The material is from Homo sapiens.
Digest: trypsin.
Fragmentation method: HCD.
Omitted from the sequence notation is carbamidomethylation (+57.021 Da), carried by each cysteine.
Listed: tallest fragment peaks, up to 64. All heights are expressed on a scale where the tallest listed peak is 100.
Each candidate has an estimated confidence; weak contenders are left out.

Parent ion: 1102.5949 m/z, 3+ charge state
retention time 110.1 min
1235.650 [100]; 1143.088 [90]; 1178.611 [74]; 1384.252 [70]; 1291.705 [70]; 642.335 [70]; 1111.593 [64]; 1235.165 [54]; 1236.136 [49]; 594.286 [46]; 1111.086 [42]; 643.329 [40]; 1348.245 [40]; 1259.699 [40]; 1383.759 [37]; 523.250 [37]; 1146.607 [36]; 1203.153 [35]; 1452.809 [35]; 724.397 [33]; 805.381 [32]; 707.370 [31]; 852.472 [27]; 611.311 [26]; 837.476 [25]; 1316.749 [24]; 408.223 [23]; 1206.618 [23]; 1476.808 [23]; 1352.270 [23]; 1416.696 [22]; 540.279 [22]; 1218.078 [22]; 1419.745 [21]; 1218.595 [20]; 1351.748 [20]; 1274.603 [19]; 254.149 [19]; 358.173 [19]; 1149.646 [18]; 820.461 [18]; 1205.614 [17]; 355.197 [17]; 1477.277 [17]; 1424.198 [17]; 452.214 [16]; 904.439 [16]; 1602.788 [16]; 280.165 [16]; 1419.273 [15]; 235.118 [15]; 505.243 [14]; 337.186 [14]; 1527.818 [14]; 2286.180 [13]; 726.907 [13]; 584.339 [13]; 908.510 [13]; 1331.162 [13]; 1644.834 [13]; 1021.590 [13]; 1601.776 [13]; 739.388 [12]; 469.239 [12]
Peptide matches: {"GPVTNAAILLAPVSM[+15.9949]LSSDFRPSLPLPHFNK": "90%"}
Formula: C151H241N39O42S | Calculated mass: 3304.7642 Da | Mass error: -0.4 ppm | Bond coverage: 14 of 30 | From protein: WD repeat-containing protein 18 (WDR18, Q9BV38) | Residues: 311-341 | Organism: Homo sapiens | Observed mass: 3304.763 Da | Order not shown by the fragments: G1-V3, P12-D19, F20-R21, P22-L24, P25-L26, P27-H28, F29-K31
Assignments: 235.118 = int. PH | 254.149 = b3 | 337.186 = b4-H2O | 355.197 = b4 | 358.173 = int. TNAA | 408.223 = y3 | 452.214 = b5-NH3 | 469.239 = b5 | 523.250 = b6-NH3 | 540.279 = b6 | 594.286 = b7-NH3 | 611.311 = b7 | 642.335 = y5 | 707.370 = b8-NH3 | 724.397 = b8 | 726.907 = y12(2+) | 820.461 = b9-NH3 | 837.476 = b9 | 852.472 = y7 | 1021.590 = b11 | 1111.086 = y20-CH4SO(2+) | 1111.593 = y20-CH4SO(2+) isotope | 1143.088 = y20(2+) | 1146.607 = y21-CH4SO(2+) | 1149.646 = y10 | 1178.611 = y21(2+) | 1203.153 = y22-CH4SO(2+) | 1235.165 = y22(2+) | 1259.699 = y23-CH4SO(2+) | 1291.705 = y23(2+) | 1348.245 = y24(2+) | 1351.748 = y25-CH4SO(2+) | 1383.759 = y25(2+) | 1384.252 = y25(2+) isotope | 1419.273 = y26(2+) | 1452.809 = y12